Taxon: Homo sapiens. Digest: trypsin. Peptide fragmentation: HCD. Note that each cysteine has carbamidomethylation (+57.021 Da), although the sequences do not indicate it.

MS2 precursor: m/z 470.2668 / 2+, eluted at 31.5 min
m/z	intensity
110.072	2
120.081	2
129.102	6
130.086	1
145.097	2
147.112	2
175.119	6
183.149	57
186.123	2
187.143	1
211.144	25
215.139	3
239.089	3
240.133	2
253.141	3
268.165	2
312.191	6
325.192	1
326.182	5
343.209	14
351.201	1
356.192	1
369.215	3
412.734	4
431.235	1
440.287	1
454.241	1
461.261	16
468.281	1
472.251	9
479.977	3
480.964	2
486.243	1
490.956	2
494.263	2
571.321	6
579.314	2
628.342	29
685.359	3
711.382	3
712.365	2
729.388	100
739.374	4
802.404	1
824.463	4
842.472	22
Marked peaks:
175.12: y1
343.21: y3
472.25: y4
571.32: y5
628.34: y6
729.39: y7
842.47: y8
211.14: b2
312.19: b3
369.22: b4
468.28: b5
326.18: y3-NH3
454.24: y4-H2O
711.38: y7-H2O
712.37: y7-NH3
356.19: y7-H2O^2+
824.46: y8-H2O
412.73: y8-H2O^2+
351.20: b4-H2O
579.31: b6-H2O
183.15: a2
440.29: a5
461.26: prec-H2O^2+
187.14: LT-CO internal
215.14: LT internal
Putative IDs:
1) PLTGVEPAR (firm)
Precursor mass error: +0.5 ppm
Backbone bonds with an ion: 7 of 8
Residues the ladder does not order: P7-A8